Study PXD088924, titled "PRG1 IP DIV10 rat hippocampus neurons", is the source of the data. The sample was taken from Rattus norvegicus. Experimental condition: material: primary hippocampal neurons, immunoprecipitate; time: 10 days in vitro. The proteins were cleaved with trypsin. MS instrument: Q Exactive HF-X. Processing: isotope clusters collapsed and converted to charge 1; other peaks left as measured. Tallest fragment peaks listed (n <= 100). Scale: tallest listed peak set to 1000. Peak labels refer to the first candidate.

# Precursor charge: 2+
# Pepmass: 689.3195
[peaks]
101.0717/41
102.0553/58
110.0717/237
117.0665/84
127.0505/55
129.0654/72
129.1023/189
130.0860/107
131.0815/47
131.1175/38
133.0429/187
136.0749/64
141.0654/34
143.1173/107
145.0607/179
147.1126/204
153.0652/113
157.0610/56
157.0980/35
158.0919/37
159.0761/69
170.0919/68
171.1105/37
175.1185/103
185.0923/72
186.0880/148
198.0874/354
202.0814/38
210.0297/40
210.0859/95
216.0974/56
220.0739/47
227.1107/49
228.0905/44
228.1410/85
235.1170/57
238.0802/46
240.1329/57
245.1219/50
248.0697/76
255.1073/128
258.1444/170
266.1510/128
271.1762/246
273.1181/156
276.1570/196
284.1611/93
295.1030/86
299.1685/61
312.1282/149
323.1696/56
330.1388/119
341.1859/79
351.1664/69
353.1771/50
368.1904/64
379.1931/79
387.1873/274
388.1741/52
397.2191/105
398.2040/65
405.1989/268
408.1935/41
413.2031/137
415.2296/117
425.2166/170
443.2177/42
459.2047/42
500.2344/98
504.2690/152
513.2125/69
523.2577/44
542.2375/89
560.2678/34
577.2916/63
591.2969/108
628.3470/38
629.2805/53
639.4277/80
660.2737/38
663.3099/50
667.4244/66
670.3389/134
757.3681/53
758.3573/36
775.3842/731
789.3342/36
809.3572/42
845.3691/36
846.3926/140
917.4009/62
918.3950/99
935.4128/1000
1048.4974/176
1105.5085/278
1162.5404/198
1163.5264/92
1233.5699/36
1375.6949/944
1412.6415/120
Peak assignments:
147.11,y1 +K
276.16,y2 +E
405.20,y3 +E
504.27,y4 +V
591.30,y5 +S
775.38,y7 +SP
935.41,y8 +C(+57.02)
1048.50,y9 +L
1105.51,y10 +G
1162.54,y11 +G
1233.57,y12 +A
145.06,b2 +GS
216.10,b3 +A
273.12,b4 +G
330.14,b5 +G
443.22,b6 +L
129.10,y1-H2O
130.09,y1-NH3
258.14,y2-H2O
387.19,y3-H2O
388.17,y3-NH3
670.34,y6-H2O
757.37,y7-H2O
758.36,y7-NH3
379.19,y7-H2O(2+)
917.40,y8-H2O
918.40,y8-NH3
459.20,y8-H2O(2+)
127.05,b2-H2O
198.09,b3-H2O
255.11,b4-H2O
312.13,b5-H2O
425.22,b6-H2O
117.07,a2
245.12,a4
415.23,a6
101.07,internal-AG-CO
129.07,internal-AG
131.08,internal-SA-CO
141.07,internal-SA-H2O
157.10,internal-SP-CO
159.08,internal-SA
185.09,internal-SP
186.09,internal-AGG
220.07,internal-C(+57.02)S-CO
248.07,internal-C(+57.02)S
266.15,internal-PSV-H2O
284.16,internal-PSV
299.17,internal-AGGL
413.20,internal-PSVE
102.06,immonium E
133.04,immonium C(cam)
Ranking: {"GSAGGLC(+57.02)SPSVEEK": "99%"}
PTMs: carbamidomethylation on C7; Elemental formula: C55H92N16O23S; Calculated monoisotopic mass: 1376.6242 Da; Error: +0.2 ppm; Intensity explained: 64%; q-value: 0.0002; Protein: Bri3 binding protein (Bri3bp, Q5U3Z5); Protein positions: 212-225; Taxon: Rattus norvegicus; Precursor neutral mass: 1376.624 Da; Order not shown by the fragments: G1-S2, S8-P9